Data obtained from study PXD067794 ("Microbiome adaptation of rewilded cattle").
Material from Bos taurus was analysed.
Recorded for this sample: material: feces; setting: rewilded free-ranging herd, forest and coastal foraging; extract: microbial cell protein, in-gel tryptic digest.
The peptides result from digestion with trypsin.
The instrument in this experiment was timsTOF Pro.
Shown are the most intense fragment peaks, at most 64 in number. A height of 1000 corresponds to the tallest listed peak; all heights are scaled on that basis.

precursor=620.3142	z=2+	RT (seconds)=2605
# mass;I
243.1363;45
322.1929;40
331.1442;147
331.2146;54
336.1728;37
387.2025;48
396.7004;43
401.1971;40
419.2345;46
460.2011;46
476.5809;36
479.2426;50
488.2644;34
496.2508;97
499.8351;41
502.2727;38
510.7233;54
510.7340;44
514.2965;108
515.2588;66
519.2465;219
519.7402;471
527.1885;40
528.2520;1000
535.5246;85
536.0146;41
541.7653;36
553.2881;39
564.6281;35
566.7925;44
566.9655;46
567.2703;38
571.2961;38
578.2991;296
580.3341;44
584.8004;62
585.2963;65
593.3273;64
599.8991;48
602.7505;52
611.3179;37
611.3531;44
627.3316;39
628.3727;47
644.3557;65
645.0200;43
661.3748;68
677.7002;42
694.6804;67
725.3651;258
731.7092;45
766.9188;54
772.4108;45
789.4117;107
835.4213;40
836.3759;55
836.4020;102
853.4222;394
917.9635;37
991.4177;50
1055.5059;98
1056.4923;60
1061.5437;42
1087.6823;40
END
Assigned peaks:
m/z 578.2991: y5
m/z 725.3651: y6
m/z 853.4222: y7
m/z 1055.5059: y8
m/z 528.2520: y8 2+
m/z 584.8004: y9 2+
m/z 387.2025: b3
m/z 515.2588: b4
m/z 514.2965: y5-CH4SO
m/z 836.4020: y7-NH3
m/z 496.2508: y8-CH4SO 2+
m/z 519.7402: y8-NH3 2+
m/z 611.3179: prec-H2O 2+
Ranking:
  ALW(+15.99)QFNGM(+15.99)IK [probable]
Formula: C57H86N14O15S
Calculated mass: 1238.6118 Da
Explained intensity: 53%
Bonds covered: 5 of 9
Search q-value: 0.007
Protein: Phospholipase A2 (PLA2G1B, P00593)
Neutral mass: 1238.614 Da